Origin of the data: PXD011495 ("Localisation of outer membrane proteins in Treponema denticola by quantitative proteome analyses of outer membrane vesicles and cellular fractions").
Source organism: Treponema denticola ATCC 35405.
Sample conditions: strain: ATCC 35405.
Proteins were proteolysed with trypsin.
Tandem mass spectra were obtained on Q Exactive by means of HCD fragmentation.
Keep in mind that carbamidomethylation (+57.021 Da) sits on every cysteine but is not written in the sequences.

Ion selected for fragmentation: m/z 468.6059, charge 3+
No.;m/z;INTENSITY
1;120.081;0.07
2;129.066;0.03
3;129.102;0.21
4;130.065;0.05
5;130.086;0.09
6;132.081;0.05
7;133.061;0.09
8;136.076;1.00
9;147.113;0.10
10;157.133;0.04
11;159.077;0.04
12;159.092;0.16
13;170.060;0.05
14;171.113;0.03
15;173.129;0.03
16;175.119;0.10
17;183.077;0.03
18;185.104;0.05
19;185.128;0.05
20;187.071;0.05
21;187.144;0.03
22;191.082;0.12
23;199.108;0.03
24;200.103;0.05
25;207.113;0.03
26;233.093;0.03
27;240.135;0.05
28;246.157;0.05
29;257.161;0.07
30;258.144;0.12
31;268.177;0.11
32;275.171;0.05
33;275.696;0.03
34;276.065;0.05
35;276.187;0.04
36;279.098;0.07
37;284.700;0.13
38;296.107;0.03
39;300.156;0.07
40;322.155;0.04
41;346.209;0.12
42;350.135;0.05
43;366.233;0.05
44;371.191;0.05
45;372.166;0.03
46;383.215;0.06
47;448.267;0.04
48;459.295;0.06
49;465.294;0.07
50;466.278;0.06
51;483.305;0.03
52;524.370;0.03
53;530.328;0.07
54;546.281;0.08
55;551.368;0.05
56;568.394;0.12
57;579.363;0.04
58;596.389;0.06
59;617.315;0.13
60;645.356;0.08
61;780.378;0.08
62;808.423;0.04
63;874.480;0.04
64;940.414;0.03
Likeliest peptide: KRPTIYDALAQK
Confidence: 99%
PTMs: none
Formula: C63H106N18O18
Calculated monoisotopic mass: 1402.7932 Da
Intensity explained: 62%
Backbone bonds with an ion: 8 of 11
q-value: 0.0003
Protein: ParA family ATPase (TDE_0607, Q73Q37)
Location: 54-65
Taxon: Treponema denticola
Observed mass: 1402.796 Da
Fragment annotation: 129.102 y1-H2O | 130.086 y1-NH3 | 136.076 Imm-Y | 147.113 y1 | 157.133 internal-AL-CO | 159.077 internal-DA-CO | 171.113 internal-PT-CO | 185.128 internal-AL | 187.071 internal-DA | 199.108 internal-PT | 200.103 internal-AQ | 257.161 y2-H2O | 258.144 y2-NH3 | 268.177 b2-NH3 | 275.171 y2 | 279.098 internal-YD | 300.156 internal-DAL | 346.209 y3 | 350.135 internal-YDA | 371.191 internal-DALA | 459.295 y4 | 465.294 b4-H2O | 466.278 b4-NH3 | 483.305 b4 | 530.328 y5 | 568.394 a5 | 579.363 b5-NH3 | 596.389 b5 | 645.356 y6 | 808.423 y7 | 874.480 b7
Probable co-eluting peptide: YWDCYAYHAR (3+), giving 175.119 y1 | 246.157 y2 | 383.215 y3 | 546.281 y4 | 617.315 y5 | 780.378 y6 | 940.414 y7